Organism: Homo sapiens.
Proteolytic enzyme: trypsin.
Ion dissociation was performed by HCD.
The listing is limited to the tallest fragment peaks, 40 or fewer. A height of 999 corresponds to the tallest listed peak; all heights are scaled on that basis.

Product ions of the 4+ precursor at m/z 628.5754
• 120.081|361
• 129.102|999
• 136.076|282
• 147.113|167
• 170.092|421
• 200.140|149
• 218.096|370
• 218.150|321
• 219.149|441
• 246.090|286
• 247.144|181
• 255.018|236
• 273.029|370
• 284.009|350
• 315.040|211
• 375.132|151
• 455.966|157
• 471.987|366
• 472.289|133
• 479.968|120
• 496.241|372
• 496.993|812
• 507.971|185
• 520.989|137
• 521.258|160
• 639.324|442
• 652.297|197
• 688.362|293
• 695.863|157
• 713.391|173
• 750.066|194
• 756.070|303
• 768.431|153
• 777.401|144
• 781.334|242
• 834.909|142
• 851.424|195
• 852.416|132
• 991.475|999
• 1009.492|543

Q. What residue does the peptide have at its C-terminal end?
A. Lysine [K].

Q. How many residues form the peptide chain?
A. Residue count: 22.

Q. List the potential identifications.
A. NMEIKVKDYISAKPLEMSSEAK
Posterior probability: 99%

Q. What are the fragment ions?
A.
| m/z | ion |
|---|---|
| 991.475 | y9 |
| 129.102 | y1-H2O |
| 639.324 | y12 2+ |
| 496.241 | y9 2+ |
| 218.096 | a2 |
| 218.150 | y2 |
| 756.070 | y20 3+ |
| 246.090 | b2 |
| 136.076 | Imm-Y |
| 781.334 | y7 |
| 652.297 | y6 |
| 147.113 | y1 |
| 521.258 | y5 |
| 695.863 | y13 2+ |
| 375.132 | b3 |
| 200.140 | y2-H2O |
| 777.401 | y14 2+ |
| 834.909 | y15 2+ |

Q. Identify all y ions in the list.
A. y1, y2, y5, y6, y7, y9, y12, y13, y14, y15 and y20.

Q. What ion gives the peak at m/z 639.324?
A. The peak at m/z 639.324 comes from y12 2+, that is, the last 12 residues (SAKPLEMSSEAK), charge 2+.

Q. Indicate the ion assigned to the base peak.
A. The peak at m/z 991.475 is y9: the last 9 residues (PLEMSSEAK), charge 1+.

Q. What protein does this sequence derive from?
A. StAR-related lipid transfer protein 7, mitochondrial (STARD7, Q9NQZ5), residues 327 to 348.